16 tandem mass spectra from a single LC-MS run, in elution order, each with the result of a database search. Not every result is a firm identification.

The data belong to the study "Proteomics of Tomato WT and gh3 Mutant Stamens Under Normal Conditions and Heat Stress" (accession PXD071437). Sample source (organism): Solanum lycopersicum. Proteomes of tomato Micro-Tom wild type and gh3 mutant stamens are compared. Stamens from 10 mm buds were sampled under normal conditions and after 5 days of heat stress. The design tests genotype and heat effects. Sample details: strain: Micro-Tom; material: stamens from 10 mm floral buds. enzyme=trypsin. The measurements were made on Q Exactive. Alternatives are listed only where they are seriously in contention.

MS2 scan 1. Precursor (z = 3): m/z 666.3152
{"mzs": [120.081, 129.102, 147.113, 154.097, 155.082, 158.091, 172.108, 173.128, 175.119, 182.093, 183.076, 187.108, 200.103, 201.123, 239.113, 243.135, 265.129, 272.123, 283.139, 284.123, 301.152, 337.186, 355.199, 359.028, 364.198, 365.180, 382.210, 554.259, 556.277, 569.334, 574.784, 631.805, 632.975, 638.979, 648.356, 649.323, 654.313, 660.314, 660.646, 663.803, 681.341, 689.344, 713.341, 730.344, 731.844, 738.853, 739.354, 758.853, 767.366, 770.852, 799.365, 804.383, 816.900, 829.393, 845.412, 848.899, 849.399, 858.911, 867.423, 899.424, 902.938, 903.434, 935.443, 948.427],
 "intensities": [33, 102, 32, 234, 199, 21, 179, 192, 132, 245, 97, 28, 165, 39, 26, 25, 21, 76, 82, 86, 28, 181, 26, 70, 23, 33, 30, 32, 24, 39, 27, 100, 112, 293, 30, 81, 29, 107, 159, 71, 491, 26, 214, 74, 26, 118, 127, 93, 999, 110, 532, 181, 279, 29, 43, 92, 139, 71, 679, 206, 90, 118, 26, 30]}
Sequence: QATVGDVNTSRPGM[+15.9949]FNMR
How sure: leaning, 65%
Close rivals: QATVGDVNTSRPGMFNM[+15.9949]R (doubtful, 25%)
Measured neutral mass: 1995.924 Da
Annotation, taking the likeliest candidate: Imm-F = 120.081 | PG internal = 155.082 | y1-NH3 = 158.091 | a2 = 172.108 | TV-CO internal = 173.128 | y1 = 175.119 | b2-H2O = 182.093 | b2-NH3 = 183.076 | b2 = 200.103 | TV internal = 201.123 | VGD internal = 272.123 | b3-H2O = 283.139 | b3-NH3 = 284.123 | b3 = 301.152 | b4-H2O = 382.210 | b6-H2O = 554.259 | b11-H2O 2+ = 556.277 | y11-CH4SO 2+ = 631.805 | b7-NH3 = 654.313 | precursor-H2O 3+ = 660.314 | precursor-NH3 3+ = 660.646 | y11 2+ = 663.803 | y12-CH4SO 2+ = 681.341 | y12 2+ = 713.341 | y13-CH4SO 2+ = 738.853 | y13-CH4SO 2+ iso1 = 739.354 | b8-H2O = 767.366 | y13 2+ = 770.852 | y14 2+ = 799.365 | y7-CH4SO = 804.383 | y15-CH4SO 2+ = 816.900 | y15 2+ = 848.899 | y15 2+ iso1 = 849.399 | y16-CH4SO 2+ = 867.423 | y16 2+ = 899.424

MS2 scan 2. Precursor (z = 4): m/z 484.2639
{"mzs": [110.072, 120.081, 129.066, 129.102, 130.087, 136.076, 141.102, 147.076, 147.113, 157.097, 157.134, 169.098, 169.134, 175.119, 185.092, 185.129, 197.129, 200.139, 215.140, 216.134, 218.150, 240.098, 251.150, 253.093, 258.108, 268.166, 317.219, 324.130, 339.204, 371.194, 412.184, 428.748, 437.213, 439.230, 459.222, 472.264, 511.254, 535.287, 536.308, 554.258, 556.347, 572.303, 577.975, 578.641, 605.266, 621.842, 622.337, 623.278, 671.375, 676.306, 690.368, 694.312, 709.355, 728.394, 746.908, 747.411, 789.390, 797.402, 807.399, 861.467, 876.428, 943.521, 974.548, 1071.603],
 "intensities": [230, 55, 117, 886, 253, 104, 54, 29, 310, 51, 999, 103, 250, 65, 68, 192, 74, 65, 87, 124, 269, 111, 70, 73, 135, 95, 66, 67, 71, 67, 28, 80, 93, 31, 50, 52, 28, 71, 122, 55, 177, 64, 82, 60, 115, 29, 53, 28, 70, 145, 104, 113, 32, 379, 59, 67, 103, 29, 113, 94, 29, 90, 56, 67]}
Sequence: ALEQLHDAISKGDAPAVAK
How sure: confident, 99%
Formula: C84H140N24O28; Monoisotopic mass: 1933.0269 Da; Measured neutral mass: 1933.026 Da
Annotation: Imm-H = 110.072 | y1-H2O = 129.102 | y1-NH3 = 130.087 | AP-CO internal = 141.102 | y1 = 147.113 | a2 = 157.134 | AP internal = 169.098 | b2 = 185.129 | y2-H2O = 200.139 | SK internal = 216.134 | y2 = 218.150 | EQ-H2O internal = 240.098 | LH internal = 251.150 | HD internal = 253.093 | EQ internal = 258.108 | PAV internal = 268.166 | y3 = 317.219 | HDA internal = 324.130 | APAV internal = 339.204 | LEQ internal = 371.194 | y9 2+ = 428.748 | LHDA internal = 437.213 | y10 2+ = 472.264 | y6 = 556.347 | y13 2+ = 621.842 | y7 = 671.375 | y14 2+ = 690.368 | y8 = 728.394 | y15 2+ = 746.908 | y15 2+ iso1 = 747.411 | b7-H2O = 789.390 | b7 = 807.399 | y10 = 943.521

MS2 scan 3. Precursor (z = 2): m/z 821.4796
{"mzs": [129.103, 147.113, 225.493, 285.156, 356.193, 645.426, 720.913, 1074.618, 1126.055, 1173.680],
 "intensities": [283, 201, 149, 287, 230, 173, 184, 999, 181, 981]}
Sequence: IAQGVVGSVADKGTVLK
How sure: fairly confident, 90%
Formula: C72H128N20O23; Monoisotopic mass: 1640.9461 Da; Measured neutral mass: 1640.945 Da
Annotation: y1-H2O = 129.103 | y1 = 147.113 | QGV internal = 285.156 | AQGV internal = 356.193 | y6 = 645.426 | y15-NH3 2+ = 720.913 | y11 = 1074.618 | y12 = 1173.680

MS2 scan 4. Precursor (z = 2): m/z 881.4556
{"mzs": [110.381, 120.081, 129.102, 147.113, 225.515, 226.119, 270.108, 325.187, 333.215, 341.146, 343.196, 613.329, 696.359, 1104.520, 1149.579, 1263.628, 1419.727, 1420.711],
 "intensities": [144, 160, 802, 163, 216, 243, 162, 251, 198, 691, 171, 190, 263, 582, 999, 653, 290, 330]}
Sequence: DKVGVNPENLSFESVK
How sure: fairly confident, 90%
Formula: C77H124N20O27; Monoisotopic mass: 1760.8945 Da; Measured neutral mass: 1760.897 Da
Annotation: Imm-F = 120.081 | y1-H2O = 129.102 | y1 = 147.113 | b2-H2O = 226.119 | b3-H2O = 325.187 | y3 = 333.215 | NPE internal = 341.146 | b3 = 343.196 | b6 = 613.329 | y6 = 696.359 | y10 = 1149.579 | y11 = 1263.628 | y13 = 1419.727

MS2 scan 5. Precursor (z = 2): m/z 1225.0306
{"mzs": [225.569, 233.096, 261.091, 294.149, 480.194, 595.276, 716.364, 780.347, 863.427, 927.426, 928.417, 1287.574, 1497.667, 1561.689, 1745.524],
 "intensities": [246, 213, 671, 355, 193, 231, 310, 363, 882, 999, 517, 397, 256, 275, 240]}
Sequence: EMISNDAQC[+57.0215]LC[+57.0215]TVFANSDVM[+15.9949]K
How sure: fairly confident, 90%
Formula: C99H161N27O37S4; Monoisotopic mass: 2448.0430 Da; Measured neutral mass: 2448.047 Da
Annotation: a2 = 233.096 | b2 = 261.091 | y2 = 294.149 | y5 = 595.276 | y7-CH4SO = 716.364 | y8-CH4SO = 863.427 | y8 = 927.426 | y11 = 1287.574

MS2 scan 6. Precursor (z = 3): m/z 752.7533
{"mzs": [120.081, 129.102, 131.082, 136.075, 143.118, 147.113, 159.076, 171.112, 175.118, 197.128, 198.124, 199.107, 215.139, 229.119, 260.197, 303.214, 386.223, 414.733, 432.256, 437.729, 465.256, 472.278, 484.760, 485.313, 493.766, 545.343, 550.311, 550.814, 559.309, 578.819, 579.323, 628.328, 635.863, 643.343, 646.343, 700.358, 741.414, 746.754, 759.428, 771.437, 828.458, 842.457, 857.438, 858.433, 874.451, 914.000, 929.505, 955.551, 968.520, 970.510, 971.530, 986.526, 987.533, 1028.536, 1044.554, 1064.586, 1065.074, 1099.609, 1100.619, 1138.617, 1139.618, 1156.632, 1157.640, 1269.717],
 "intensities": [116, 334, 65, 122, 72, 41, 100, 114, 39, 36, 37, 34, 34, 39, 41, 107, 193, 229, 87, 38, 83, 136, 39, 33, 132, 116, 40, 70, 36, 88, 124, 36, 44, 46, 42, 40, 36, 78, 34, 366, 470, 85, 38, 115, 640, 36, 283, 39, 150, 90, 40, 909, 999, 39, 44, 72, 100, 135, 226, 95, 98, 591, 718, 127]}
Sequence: KSTLESLDILGLGTGPEIERK
How sure: confident, 99%
Formula: C98H170N26O34; Monoisotopic mass: 2255.2373 Da; Measured neutral mass: 2255.238 Da
Annotation: y1-H2O = 129.102 | GT-CO internal = 131.082 | LG-CO internal = 143.118 | y1 = 147.113 | GT internal = 159.076 | LG internal = 171.112 | TL-H2O internal = 197.128 | b2-H2O = 198.124 | b2-NH3 = 199.107 | TL internal = 215.139 | LD internal = 229.119 | y2 = 303.214 | y6 2+ = 386.223 | y7 2+ = 414.733 | y3 = 432.256 | b8 2+ = 437.729 | y8 2+ = 465.256 | y9-H2O 2+ = 484.760 | y9 2+ = 493.766 | y4 = 545.343 | y10 2+ = 550.311 | b10 2+ = 550.814 | b5 = 559.309 | y11 2+ = 578.819 | b11 2+ = 579.323 | b6-H2O = 628.328 | b12 2+ = 635.863 | b6 = 646.343 | b7-H2O = 741.414 | precursor-H2O 3+ = 746.754 | b7 = 759.428 | y6 = 771.437 | y7 = 828.458 | b8 = 874.451 | y17 2+ = 914.000 | y8 = 929.505 | y9-H2O = 968.520 | b9-NH3 = 970.510 | y9 = 986.526 | b9 = 987.533 | y20 2+ = 1064.586 | y10 = 1099.609 | b10 = 1100.619 | y11-H2O = 1138.617 | y11-H2O iso1 = 1139.618 | y11 = 1156.632 | b11 = 1157.640 | y12 = 1269.717

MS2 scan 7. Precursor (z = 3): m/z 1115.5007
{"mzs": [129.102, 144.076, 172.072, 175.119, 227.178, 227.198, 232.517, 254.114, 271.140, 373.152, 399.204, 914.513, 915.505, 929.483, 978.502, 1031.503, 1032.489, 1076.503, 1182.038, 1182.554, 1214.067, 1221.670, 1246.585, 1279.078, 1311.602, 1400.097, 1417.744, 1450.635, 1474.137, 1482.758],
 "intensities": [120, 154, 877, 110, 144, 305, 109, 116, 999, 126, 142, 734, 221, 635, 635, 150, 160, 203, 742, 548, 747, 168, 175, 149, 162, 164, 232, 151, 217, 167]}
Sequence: NGVQFDEGAPDDFDQNNPYKDPVAFLEM[+15.9949]R
How sure: fairly confident, 90%
Formula: C146H210N38O51S; Monoisotopic mass: 3343.4728 Da; Measured neutral mass: 3343.480 Da
Annotation: a2 = 144.076 | b2 = 172.072 | y1 = 175.119 | b3-NH3 = 254.114 | b3 = 271.140 | b4 = 399.204 | y8-CH4SO = 914.513 | y8 = 978.502 | y9-NH3 = 1076.503 | y20 2+ = 1214.067 | y24 2+ = 1400.097 | y12-CH4SO = 1417.744

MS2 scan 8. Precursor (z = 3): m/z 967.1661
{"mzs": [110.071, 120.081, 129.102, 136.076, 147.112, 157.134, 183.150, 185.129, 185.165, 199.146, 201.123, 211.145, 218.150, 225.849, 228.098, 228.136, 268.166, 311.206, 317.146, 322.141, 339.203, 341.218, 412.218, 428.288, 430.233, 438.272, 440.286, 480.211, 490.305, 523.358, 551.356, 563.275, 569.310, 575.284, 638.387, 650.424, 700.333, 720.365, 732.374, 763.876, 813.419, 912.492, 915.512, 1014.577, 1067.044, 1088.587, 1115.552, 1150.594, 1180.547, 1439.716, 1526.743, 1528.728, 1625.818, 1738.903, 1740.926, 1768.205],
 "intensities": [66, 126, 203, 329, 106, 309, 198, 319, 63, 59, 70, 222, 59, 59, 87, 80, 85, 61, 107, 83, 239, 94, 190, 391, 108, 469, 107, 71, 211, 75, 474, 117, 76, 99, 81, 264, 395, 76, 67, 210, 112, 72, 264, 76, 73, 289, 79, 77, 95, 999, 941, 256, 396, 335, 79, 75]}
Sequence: ALSSAYMPIGAVLVSPEVSDVIHSQSNK
How sure: fairly confident, 90%
Formula: C127H207N33O42S; Monoisotopic mass: 2898.4797 Da; Measured neutral mass: 2898.476 Da
Annotation: Imm-H = 110.071 | y1-H2O = 129.102 | Imm-Y = 136.076 | y1 = 147.112 | a2 = 157.134 | PI-CO internal = 183.150 | b2 = 185.129 | LS internal = 201.123 | PI internal = 211.145 | GAV internal = 228.136 | PIG internal = 268.166 | SAY internal = 322.141 | PIGA internal = 339.203 | IGAV internal = 341.218 | b5-H2O = 412.218 | b5 = 430.233 | PIGAV internal = 438.272 | PIGAVL internal = 551.356 | y5 = 563.275 | b6-H2O = 575.284 | y6 = 700.333 | y13 2+ = 720.365 | y14 2+ = 763.876 | y7 = 813.419 | y8 = 912.492 | y21 2+ = 1088.587 | y13 = 1439.716 | y14 = 1526.743 | y15 = 1625.818 | y16 = 1738.903

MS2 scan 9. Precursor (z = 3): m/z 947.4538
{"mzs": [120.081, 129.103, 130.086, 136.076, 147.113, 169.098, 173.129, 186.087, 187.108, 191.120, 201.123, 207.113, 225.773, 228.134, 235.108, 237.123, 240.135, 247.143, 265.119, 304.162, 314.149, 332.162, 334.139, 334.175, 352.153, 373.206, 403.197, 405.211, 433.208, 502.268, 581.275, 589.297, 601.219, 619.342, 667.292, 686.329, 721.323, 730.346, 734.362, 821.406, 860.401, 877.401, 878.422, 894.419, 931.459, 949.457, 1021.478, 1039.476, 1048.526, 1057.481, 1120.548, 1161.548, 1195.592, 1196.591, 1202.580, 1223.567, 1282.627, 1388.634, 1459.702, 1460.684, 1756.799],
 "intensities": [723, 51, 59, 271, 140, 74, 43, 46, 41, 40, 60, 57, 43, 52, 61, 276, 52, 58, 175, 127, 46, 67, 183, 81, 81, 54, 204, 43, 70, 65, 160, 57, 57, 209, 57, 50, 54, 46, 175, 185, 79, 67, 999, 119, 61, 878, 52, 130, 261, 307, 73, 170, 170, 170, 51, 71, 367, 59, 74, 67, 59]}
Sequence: TYSVTDLNYPSFAVSFVAGSDGSNTIK
How sure: fairly confident, 90%
Formula: C127H190N30O44; Monoisotopic mass: 2839.3552 Da; Measured neutral mass: 2839.340 Da
Annotation: Imm-F = 120.081 | y1-H2O = 129.103 | y1-NH3 = 130.086 | Imm-Y = 136.076 | y1 = 147.113 | SV-H2O internal = 169.098 | VT-CO internal = 173.129 | SV internal = 187.108 | VT internal = 201.123 | SF-CO internal = 207.113 | LN internal = 228.134 | SF internal = 235.108 | a2 = 237.123 | FV internal = 247.143 | b2 = 265.119 | PSF-H2O internal = 314.149 | PSF internal = 332.162 | b3-H2O = 334.139 | VSF internal = 334.175 | b3 = 352.153 | PSFA internal = 403.197 | SFAV internal = 405.211 | b4-H2O = 433.208 | PSFAV internal = 502.268 | y12-H2O 2+ = 589.297 | y6 = 619.342 | b6 = 667.292 | y7 = 734.362 | y8 = 821.406 | y9-H2O = 860.401 | b8-NH3 = 877.401 | y9 = 878.422 | b8 = 894.419 | y10 = 949.457 | b9-H2O = 1039.476 | y11 = 1048.526 | b9 = 1057.481 | y12 = 1195.592 | y12 iso1 = 1196.591 | b11-H2O = 1223.567 | y13 = 1282.627 | b12 = 1388.634

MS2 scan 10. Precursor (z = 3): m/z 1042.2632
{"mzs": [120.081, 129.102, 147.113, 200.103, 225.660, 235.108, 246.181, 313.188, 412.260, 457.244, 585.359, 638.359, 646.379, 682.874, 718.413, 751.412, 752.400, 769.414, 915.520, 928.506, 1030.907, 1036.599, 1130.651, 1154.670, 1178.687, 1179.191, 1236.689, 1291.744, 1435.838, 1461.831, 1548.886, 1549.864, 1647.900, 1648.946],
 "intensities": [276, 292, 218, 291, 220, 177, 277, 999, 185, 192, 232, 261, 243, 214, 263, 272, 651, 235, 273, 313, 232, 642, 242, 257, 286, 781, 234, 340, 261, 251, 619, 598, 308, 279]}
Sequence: QAIVDKNPVVASAALVSGIHLLQTNPEIVK
How sure: fairly confident, 90%
Formula: C140H238N38O42; Monoisotopic mass: 3123.7656 Da; Measured neutral mass: 3123.768 Da
Annotation: y1-H2O = 129.102 | y1 = 147.113 | b2 = 200.103 | y2 = 246.181 | b3 = 313.188 | b4 = 412.260 | y5 = 585.359 | b6-NH3 = 638.359 | y11 2+ = 646.379 | b14 2+ = 682.874 | b7-H2O = 751.412 | b7-NH3 = 752.400 | b7 = 769.414 | y8 = 928.506 | precursor-NH3 3+ = 1036.599 | y10 = 1154.670 | y23 2+ = 1178.687 | y23 2+ iso1 = 1179.191 | y11 = 1291.744 | y13 = 1461.831 | y14 = 1548.886

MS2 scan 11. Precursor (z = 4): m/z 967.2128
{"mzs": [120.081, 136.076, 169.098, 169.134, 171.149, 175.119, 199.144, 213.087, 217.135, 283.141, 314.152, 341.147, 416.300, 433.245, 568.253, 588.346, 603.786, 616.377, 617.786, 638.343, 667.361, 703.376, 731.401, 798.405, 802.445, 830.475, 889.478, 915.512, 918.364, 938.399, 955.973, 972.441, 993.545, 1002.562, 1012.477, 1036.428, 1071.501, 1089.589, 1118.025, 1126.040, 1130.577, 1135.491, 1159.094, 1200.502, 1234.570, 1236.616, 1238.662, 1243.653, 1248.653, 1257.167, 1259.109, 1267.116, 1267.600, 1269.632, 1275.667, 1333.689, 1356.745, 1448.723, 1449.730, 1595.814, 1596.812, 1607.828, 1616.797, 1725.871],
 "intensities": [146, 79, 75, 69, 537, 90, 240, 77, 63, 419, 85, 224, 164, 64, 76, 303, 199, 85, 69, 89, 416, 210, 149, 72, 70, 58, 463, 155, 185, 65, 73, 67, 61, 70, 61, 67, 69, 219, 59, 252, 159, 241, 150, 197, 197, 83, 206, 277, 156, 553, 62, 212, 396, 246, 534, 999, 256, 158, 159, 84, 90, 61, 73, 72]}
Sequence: VVSFVGM[+15.9949]HM[+15.9949]DVVPANPDQWEFDPFSLSVDGDKLR
How sure: confident, 99%
Formula: C173H257N43O54S2; Monoisotopic mass: 3864.8127 Da; Measured neutral mass: 3864.822 Da
Annotation: Imm-F = 120.081 | PA internal = 169.098 | a2 = 171.149 | y1 = 175.119 | b2 = 199.144 | PD internal = 213.087 | PAN internal = 283.141 | PDQ internal = 341.147 | y3 = 416.300 | b4 = 433.245 | b10 2+ = 568.253 | y5 = 588.346 | b11 2+ = 617.786 | y12 2+ = 667.361 | y6 = 703.376 | y14 2+ = 798.405 | y7 = 802.445 | y8 = 889.478 | y16 2+ = 955.973 | y9 = 1002.562 | b19 2+ = 1071.501 | y10 = 1089.589 | y19 2+ = 1126.040 | b10 = 1135.491 | b11 = 1234.570 | y22 2+ = 1267.116 | b12-CH4SO = 1269.632 | y12 = 1333.689 | y13 = 1448.723 | y13 iso1 = 1449.730 | y14 = 1595.814 | y14 iso1 = 1596.812

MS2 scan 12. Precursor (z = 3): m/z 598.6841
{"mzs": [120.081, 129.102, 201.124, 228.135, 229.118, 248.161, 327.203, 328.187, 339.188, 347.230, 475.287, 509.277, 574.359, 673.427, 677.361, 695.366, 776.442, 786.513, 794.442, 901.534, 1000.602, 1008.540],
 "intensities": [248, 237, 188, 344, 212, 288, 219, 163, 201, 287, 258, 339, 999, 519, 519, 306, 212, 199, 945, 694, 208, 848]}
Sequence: VPTPNVSVVDLVVQVTK
How sure: confident, 98%
Formula: C81H140N20O25; Monoisotopic mass: 1793.0299 Da; Measured neutral mass: 1793.030 Da
Annotation: y1-H2O = 129.102 | VT internal = 201.124 | VQ internal = 228.135 | DL internal = 229.118 | y2 = 248.161 | VVQ internal = 327.203 | VDL internal = 328.187 | y3 = 347.230 | y4 = 475.287 | b5 = 509.277 | y5 = 574.359 | y6 = 673.427 | b7-H2O = 677.361 | b7 = 695.366 | b8-H2O = 776.442 | y7 = 786.513 | b8 = 794.442 | y8 = 901.534 | y9 = 1000.602 | b10 = 1008.540

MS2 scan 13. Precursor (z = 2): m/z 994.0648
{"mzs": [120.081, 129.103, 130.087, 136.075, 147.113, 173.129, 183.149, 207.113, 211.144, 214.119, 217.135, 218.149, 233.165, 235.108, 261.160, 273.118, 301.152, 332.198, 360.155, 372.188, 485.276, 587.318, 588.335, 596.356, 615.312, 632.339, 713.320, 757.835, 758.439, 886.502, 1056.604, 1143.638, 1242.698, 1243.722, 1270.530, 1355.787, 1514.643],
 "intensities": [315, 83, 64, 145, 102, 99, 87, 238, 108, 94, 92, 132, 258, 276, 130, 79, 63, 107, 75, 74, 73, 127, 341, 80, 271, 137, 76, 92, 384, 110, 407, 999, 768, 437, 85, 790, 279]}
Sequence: LFASNVLVSGIQGLGAEIAK
How sure: confident, 99%
Formula: C90H151N23O27; Monoisotopic mass: 1986.1150 Da; Measured neutral mass: 1986.115 Da
Annotation: Imm-F = 120.081 | y1-H2O = 129.103 | y1-NH3 = 130.087 | y1 = 147.113 | NV internal = 214.119 | y2 = 218.149 | a2 = 233.165 | b2 = 261.160 | ASN internal = 273.118 | SNV internal = 301.152 | b3 = 332.198 | ASNV internal = 372.188 | y6 = 588.335 | b6-NH3 = 615.312 | b6 = 632.339 | y8 = 758.439 | y9 = 886.502 | y11 = 1056.604 | y12 = 1143.638 | y13 = 1242.698 | y14 = 1355.787

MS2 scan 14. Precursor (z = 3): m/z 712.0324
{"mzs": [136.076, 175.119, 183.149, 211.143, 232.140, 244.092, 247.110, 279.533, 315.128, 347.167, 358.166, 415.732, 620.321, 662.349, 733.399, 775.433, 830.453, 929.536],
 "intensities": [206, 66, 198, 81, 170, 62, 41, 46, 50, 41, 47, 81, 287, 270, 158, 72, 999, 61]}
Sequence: GADAYIDELASVVPIGSGMIR
How sure: fairly confident, 90%
Formula: C93H152N24O31S; Monoisotopic mass: 2133.0776 Da; Measured neutral mass: 2133.075 Da
Annotation: Imm-Y = 136.076 | y1 = 175.119 | PI-CO internal = 183.149 | PI internal = 211.143 | b3 = 244.092 | b4 = 315.128 | y8 2+ = 415.732 | y6 = 620.321 | y7 = 733.399 | y8 = 830.453 | y9 = 929.536

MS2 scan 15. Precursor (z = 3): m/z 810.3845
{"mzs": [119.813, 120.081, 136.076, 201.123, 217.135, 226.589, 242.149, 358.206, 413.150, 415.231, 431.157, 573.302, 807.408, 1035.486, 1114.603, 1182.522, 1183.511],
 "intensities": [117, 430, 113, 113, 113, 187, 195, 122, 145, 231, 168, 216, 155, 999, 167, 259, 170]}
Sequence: ESMTLTVLQMLM[+15.9949]GGGGSFSAGGPGK
How sure: leaning, 80%
Close rivals: ESMTLTVLQM[+15.9949]LMGGGGSFSAGGPGK (doubtful, 10%)
Measured neutral mass: 2428.132 Da
Annotation, taking the likeliest candidate: Imm-F = 120.081 | TV internal = 201.123 | LQ internal = 242.149 | y4 = 358.206 | y5 = 415.231 | b4-H2O = 431.157 | y7 = 573.302 | y9 = 807.408 | y13 = 1035.486 | y14 = 1182.522

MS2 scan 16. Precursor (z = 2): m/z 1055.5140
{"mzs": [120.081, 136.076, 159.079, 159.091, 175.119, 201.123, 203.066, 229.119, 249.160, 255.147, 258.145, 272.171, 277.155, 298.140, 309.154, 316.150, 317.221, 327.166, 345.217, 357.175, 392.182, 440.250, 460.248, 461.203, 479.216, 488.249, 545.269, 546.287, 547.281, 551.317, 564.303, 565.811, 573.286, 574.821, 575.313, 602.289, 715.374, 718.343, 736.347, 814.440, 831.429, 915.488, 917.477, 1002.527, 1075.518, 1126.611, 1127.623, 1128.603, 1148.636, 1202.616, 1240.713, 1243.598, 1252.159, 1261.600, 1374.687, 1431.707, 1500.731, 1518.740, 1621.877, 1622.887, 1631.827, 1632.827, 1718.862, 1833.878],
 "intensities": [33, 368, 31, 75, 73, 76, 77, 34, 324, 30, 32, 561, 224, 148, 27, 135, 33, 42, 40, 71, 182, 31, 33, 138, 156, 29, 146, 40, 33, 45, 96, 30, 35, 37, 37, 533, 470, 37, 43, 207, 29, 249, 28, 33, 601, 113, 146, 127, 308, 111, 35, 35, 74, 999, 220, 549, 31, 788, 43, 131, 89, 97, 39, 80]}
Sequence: YLDSLSGLWC[+57.0215]TVLGGSEPR
How sure: confident, 99%
Formula: C93H144N24O30S; Monoisotopic mass: 2109.0201 Da; Measured neutral mass: 2109.013 Da
Annotation: Imm-Y = 136.076 | Imm-W = 159.091 | y1 = 175.119 | SL internal = 201.123 | DS internal = 203.066 | LD internal = 229.119 | a2 = 249.160 | y2-NH3 = 255.147 | LSG internal = 258.145 | y2 = 272.171 | b2 = 277.155 | LDS-H2O internal = 298.140 | LDS internal = 316.150 | b3 = 392.182 | b4-H2O = 461.203 | b4 = 479.216 | y4 = 488.249 | y5 = 545.269 | y6 = 602.289 | y7 = 715.374 | b7-H2O = 718.343 | b7 = 736.347 | y8 = 814.440 | b8-H2O = 831.429 | y9 = 915.488 | y10 = 1075.518 | y11-H2O = 1243.598 | y11 = 1261.600 | y12 = 1374.687 | y13 = 1431.707 | y14-H2O = 1500.731 | y14 = 1518.740 | y15 = 1631.827 | y15 iso1 = 1632.827 | y16 = 1718.862 | y17 = 1833.878